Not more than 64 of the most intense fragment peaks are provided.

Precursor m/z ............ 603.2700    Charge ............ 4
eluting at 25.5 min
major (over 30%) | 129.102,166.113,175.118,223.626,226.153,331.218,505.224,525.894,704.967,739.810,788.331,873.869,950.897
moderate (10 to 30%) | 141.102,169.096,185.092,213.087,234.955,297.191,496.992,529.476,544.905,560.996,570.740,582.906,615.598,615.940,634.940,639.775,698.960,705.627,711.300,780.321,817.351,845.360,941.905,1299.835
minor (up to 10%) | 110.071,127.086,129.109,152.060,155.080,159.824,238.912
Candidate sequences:
1) APKPDGPGGGPGGSHMGGNYGDDRR isolated at M+1 90%
Share of listed intensity explained: 75%
Backbone bonds with an ion: 14 of 24
From protein: RNA-binding protein FUS (FUS, P35637)
Protein's organism: Homo sapiens
Neutral mass: 2409.051 Da (M+1 peak)
Order not shown by the fragments: A1-P2, P4-D5, G6-P7, G13-H15, G17-D22
Identified fragments: 226.153 = internal PK; 788.331 = y15^2+; 223.626 = y3^2+; 166.113 = y2^2+; 331.218 = y2; 950.897 = y20^2+; 525.894 = y15^3+; 175.118 = y1; 873.869 = y18^2+; 704.967 = y22^3+; 505.224 = y9^2+; 739.810 = y14^2+; 570.740 = y10^2+; 141.102 = a2; 169.096 = b2; 711.300 = y13^2+; 845.360 = y17^2+; 941.905 = y20-H2O^2+; 560.996 = y23^4+; 544.905 = y16^3+; 297.191 = b3; 213.087 = internal PD; 185.092 = internal PD-CO; 110.071 = Imm-H; 155.080 = internal GP; 127.086 = internal GP-CO

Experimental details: The sample material stems from Homo sapiens. enzyme=trypsin. Ion dissociation was performed by HCD.